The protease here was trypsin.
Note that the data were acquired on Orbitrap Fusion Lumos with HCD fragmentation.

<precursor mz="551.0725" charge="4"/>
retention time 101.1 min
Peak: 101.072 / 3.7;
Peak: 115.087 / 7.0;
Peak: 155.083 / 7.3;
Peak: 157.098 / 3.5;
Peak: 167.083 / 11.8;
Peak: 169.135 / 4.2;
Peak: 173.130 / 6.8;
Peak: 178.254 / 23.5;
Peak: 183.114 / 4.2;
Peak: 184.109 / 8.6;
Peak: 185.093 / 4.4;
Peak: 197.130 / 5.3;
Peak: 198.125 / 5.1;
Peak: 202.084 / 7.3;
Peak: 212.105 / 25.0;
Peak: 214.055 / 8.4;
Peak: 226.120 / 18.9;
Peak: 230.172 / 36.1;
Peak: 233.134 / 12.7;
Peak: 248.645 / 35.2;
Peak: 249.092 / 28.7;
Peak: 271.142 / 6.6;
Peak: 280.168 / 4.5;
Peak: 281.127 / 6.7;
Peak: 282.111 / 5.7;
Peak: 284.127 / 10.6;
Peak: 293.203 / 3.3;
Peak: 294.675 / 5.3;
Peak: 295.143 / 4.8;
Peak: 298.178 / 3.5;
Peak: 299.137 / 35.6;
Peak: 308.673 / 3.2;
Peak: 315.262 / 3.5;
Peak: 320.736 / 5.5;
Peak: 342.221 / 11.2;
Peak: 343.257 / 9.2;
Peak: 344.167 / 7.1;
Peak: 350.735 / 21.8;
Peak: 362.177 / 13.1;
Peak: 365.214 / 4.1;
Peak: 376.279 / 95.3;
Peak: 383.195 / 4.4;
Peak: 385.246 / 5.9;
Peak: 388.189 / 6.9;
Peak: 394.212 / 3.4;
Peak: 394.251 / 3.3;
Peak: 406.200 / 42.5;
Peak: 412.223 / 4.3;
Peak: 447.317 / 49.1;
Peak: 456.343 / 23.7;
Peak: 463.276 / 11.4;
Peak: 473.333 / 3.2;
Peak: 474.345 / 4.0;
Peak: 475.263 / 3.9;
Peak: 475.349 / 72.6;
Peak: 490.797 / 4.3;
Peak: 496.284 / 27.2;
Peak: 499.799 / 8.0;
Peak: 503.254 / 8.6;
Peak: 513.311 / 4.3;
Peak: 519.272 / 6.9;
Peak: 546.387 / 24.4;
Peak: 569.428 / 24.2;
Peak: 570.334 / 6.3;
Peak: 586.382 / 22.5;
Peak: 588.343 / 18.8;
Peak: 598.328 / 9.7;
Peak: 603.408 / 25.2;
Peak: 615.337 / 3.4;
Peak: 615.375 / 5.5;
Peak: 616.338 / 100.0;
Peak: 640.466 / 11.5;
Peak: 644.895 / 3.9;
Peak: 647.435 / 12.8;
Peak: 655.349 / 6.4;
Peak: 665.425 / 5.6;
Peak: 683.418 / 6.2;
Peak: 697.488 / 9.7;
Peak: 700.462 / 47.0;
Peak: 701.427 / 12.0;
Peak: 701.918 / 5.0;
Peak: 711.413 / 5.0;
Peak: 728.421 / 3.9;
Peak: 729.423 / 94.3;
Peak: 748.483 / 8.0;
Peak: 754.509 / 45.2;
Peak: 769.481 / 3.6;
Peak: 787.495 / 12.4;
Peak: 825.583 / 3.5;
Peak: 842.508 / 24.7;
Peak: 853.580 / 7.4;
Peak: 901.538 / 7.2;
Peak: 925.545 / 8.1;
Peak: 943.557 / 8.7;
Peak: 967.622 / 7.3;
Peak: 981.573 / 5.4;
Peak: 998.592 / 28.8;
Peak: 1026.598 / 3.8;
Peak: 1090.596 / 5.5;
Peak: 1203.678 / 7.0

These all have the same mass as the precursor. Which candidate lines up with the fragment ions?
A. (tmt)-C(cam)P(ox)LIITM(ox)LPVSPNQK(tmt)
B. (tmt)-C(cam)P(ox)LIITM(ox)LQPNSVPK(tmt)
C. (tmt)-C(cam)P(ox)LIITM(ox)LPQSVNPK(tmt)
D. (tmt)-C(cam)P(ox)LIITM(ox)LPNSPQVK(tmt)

Candidate D, (tmt)-C(cam)P(ox)LIITM(ox)LPNSPQVK(tmt).

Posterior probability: 90%
Peak assignments:
- immonium Q, 101.07
- internal-SP-CO, 157.10
- internal-SP-H2O, 167.08
- internal-PN-CO, 184.11
- internal-SP, 185.09
- internal-PQ-CO, 198.13
- internal-NS, 202.08
- internal-PN, 212.11
- internal-PQ, 226.12
- whole tag, 230.17
- internal-TM(ox), 249.09
- internal-PNS-H2O, 281.13
- internal-PNS, 299.14
- y4-NH3++, 342.22
- internal-ITM(ox)-H2O, 344.17
- y4++, 350.74
- internal-ITM(ox), 362.18
- y1, 376.28
- y5-H2O++, 385.25
- y5++, 394.25
- internal-LPNS, 412.22
- a2, 475.26
- y2, 475.35
- y7-H2O++, 490.80
- y7++, 499.80
- b2, 503.25
- y3-NH3, 586.38
- a3, 588.34
- b3-H2O, 598.33
- y3, 603.41
- b3, 616.34
- y4, 700.46
- a4, 701.43
- b4-H2O, 711.41
- y11-NH3++, 728.42
- b4, 729.42
- y5-H2O, 769.48
- y5, 787.50
- b5, 842.51
- y6, 901.54
- b6-H2O, 925.55
- b6, 943.56
- y7-NH3, 981.57
- y7, 998.59
- b7-CH4SO, 1026.60
- b7, 1090.60
- b8, 1203.68